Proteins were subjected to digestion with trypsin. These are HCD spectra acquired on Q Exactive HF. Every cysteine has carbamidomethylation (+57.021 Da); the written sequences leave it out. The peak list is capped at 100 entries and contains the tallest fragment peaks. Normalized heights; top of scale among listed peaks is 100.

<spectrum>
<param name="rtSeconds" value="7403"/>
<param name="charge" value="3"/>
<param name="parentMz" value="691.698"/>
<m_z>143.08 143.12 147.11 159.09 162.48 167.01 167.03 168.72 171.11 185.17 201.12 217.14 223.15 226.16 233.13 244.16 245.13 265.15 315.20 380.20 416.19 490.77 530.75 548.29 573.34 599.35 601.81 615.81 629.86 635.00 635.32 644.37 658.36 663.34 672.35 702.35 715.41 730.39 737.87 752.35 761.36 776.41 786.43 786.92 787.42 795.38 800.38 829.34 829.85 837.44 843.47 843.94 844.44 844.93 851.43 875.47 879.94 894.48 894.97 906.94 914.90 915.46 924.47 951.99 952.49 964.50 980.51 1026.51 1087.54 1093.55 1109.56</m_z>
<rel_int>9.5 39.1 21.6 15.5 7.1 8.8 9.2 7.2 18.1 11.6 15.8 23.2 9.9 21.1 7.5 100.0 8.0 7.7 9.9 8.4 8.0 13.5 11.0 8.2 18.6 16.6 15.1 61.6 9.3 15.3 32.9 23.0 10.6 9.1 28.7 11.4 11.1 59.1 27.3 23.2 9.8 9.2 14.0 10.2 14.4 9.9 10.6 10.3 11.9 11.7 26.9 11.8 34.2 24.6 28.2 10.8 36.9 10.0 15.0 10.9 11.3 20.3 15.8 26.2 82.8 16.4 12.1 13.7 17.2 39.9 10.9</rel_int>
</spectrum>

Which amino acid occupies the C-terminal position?
K = lysine.

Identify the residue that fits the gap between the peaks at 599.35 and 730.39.
The residue matching the gap of 131.04 is methionine (M), residue mass 131.04.

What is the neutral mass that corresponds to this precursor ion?
(m/z − 1.00728) × 3 = 2072.072 Da.

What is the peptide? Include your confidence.
GLDTDHLVIEHIMVNAAPK (prob. 99%)

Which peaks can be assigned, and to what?
143.08: int. AA; 143.12: a2; 147.11: y1; 171.11: b2; 217.14: int. IM-CO; 226.16: y2-H2O; 244.16: y2; 245.13: int. IM; 315.20: y3; 490.77: y9^2; 599.35: y6; 615.81: b11^2; 635.00: y17^3; 663.34: b12-H2O^2; 672.35: b12^2; 730.39: y7; 737.87: b13^2; 752.35: b7; 786.43: y14^2; 787.42: b14^2; 843.47: y8; 843.94: y15^2; 844.44: b15^2; 851.43: b8; 879.94: b16^2; 894.48: y16^2; 906.94: b17-NH3^2; 915.46: b17^2; 951.99: y17^2; 964.50: b9; 1093.55: b10; 1109.56: y10